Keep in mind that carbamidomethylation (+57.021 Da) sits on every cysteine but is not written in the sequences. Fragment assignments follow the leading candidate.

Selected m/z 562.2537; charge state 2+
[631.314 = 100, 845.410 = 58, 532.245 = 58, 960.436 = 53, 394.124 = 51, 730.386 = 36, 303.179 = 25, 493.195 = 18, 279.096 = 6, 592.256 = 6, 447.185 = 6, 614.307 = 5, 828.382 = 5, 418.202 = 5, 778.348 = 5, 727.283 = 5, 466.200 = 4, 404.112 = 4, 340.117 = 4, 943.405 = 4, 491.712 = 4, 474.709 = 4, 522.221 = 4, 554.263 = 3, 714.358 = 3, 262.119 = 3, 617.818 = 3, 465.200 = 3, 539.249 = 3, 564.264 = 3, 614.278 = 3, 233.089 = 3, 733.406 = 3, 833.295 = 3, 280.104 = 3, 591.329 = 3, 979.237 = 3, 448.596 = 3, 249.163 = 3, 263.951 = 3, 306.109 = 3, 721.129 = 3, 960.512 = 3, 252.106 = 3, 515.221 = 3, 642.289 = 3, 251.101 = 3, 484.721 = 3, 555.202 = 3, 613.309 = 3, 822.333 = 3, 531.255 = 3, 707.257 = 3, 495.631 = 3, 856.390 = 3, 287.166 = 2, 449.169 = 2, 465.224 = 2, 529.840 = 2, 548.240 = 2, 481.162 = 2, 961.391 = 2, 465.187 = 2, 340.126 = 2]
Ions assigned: 303.179 (y2+); 418.202 (y3+); 532.245 (y4+); 631.314 (y5+); 730.386 (y6+); 845.410 (y7+); 960.436 (y8+); 279.096 (b2+); 394.124 (b3+); 493.195 (b4+); 592.256 (b5+); 515.221 (y4-NH3+); 613.309 (y5-H2O+); 614.278 (y5-NH3+); 828.382 (y7-NH3+); 943.405 (y8-NH3+); 251.101 (a2+); 465.200 (a4+); 564.264 (a5+)
First choice: YDDVVNDQR, high
Mods: none; Molecular formula: C46H70N14O19; Mass error: -1.2 ppm; Share of listed intensity explained: 76%; Bond coverage: 7 of 8; Neutral mass: 1122.493 Da; Residues the ladder does not order: Q8-R9

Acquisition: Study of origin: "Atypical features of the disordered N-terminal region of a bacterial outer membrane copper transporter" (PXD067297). Sample from Caulobacter vibrioides NA1000. The sample: strain: NA1000; medium: PYE. Protease for the digest: trypsin. Note that the instrument was timsTOF Pro.